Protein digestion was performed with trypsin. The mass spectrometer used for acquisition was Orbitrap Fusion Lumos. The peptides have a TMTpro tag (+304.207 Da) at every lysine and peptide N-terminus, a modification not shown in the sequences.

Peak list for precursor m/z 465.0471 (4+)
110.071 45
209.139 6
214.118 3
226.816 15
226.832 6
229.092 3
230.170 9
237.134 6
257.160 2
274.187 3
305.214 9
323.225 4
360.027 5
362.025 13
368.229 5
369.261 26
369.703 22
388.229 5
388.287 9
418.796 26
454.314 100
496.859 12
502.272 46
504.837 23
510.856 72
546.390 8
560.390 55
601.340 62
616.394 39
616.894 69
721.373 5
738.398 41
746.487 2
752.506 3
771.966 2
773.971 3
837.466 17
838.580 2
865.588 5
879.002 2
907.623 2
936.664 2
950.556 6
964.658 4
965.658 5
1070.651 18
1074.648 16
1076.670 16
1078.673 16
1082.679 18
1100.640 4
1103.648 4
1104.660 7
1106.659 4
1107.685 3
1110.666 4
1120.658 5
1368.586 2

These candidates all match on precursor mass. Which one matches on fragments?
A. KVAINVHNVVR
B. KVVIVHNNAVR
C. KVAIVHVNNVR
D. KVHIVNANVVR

C fits best. Counting the matched b and y ions gives 9 for A, 4 for B, 15 for C and 4 for D.

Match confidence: almost certain
Marked peaks:
b3++ 454.314
b4++ 510.856
y5+ 601.340
b5++ 560.390
y4+ 502.272
imm H 110.071
y6+ 738.398
b1++ 369.261
b2++ 418.796
y6++ 369.703
y7+ 837.466
tag ion 305.214
y8+ 950.556
internal VH 237.134
internal VH-CO 209.139
y10+ 1120.658
y3+ 388.229
y6-NH3+ 721.373
internal NN 229.092
internal VN 214.118
y2+ 274.187
y2-NH3+ 257.160
b3+ 907.623